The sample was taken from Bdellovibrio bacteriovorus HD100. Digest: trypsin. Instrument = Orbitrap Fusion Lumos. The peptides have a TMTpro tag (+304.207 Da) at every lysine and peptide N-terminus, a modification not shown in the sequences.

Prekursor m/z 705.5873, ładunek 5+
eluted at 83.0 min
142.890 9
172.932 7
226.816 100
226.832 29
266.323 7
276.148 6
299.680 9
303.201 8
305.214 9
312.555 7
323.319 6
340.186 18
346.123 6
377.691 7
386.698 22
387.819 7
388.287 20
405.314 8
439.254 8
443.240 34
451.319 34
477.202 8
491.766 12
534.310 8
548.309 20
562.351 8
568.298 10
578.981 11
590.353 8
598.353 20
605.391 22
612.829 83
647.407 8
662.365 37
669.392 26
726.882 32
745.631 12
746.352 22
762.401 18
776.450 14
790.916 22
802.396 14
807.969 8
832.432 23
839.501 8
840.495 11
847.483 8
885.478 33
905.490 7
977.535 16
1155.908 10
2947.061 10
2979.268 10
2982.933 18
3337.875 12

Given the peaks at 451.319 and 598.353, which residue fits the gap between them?
They sit 147.034 apart, and that matches methionine (M) with oxidation (residue mass 147.035).

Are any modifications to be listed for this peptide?
Yes - oxidation on M23.

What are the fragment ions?
299.680 y(2)^2
305.214 tag ion
340.186 int(PIE)
377.691 b(4)-H2O^2
386.698 b(4)^2
439.254 int(PIEV)
443.240 b(5)^2
451.319 y(1)
491.766 b(6)^2
548.309 b(7)^2
562.351 int(KE)
568.298 int(PIEVE)
598.353 y(2)
605.391 y(3)-CH4SO
612.829 b(8)^2
647.407 int(DVK)
662.365 b(9)^2
669.392 y(3)
726.882 b(10)^2
762.401 b(11)^2
776.450 int(EDVK)
790.916 b(12)^2
807.969 y(9)^2
832.432 b(13)-H2O^2
839.501 y(5)
885.478 b(5)

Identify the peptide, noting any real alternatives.
EHSNLPIEVEAGTVEDVKEAVAM[+15.9949]K
Confidence: near certain

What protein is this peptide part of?
Probable nicotinate-nucleotide pyrophosphorylase [carboxylating] (nadC, Q6MJL3), residues 180 to 203.

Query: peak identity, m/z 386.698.
m/z 386.698 is due to b(4)^2, that is, the first 4 residues (EHSN), charge 2+.